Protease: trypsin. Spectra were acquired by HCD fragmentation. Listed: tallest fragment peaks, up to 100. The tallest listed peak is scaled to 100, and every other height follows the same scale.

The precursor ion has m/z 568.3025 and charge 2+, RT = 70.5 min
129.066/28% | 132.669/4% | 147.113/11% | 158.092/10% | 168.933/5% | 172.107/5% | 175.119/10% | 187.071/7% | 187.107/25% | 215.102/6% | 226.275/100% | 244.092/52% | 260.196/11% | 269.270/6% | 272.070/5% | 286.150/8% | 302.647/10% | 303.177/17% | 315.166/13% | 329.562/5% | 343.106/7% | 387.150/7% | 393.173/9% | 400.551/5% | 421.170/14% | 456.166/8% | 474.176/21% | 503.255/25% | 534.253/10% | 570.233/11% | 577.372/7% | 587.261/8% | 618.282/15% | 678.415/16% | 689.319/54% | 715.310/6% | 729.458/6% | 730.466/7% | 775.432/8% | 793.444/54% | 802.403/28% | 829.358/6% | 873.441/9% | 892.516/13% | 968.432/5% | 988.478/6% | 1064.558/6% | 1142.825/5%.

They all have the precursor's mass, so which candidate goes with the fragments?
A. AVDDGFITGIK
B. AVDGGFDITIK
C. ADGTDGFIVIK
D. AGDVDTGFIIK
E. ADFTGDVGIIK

D fits best.

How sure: 0.99
Ion assignments:
ion	m/z
b2	129.066
y1	147.113
b3	244.092
y2	260.196
int GDVD	387.150
int DTGF	421.170
y5	577.372
y6	678.415
y7-H2O	775.432
y7	793.444
y8	892.516
y10	1064.558